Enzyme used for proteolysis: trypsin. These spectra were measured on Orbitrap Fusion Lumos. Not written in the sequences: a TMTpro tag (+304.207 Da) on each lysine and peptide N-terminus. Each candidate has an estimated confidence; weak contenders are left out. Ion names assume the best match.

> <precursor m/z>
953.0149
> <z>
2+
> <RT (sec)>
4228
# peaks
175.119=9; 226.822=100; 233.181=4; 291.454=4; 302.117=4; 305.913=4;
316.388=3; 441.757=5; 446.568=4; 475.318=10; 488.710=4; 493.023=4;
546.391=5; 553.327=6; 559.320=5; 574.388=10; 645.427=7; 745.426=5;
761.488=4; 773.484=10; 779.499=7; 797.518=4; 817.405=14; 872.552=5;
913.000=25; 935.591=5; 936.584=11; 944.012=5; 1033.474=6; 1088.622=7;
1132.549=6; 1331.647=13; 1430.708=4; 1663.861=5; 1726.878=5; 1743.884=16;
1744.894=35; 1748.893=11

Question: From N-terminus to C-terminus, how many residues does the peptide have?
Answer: A total of 15 residues.

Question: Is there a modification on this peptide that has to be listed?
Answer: None.

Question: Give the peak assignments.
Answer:
- y1, 175.119
- b2, 475.318
- a3, 546.391
- y5, 559.320
- b3, 574.388
- b4, 645.427
- b5, 773.484
- y7, 817.405
- b6, 872.552
- prec-H2O++, 944.012
- y9, 1033.474
- b8, 1088.622
- y10, 1132.549
- y12, 1331.647
- y13, 1430.708

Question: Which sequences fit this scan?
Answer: GLVAQVTDEEALAER (secure, 99%)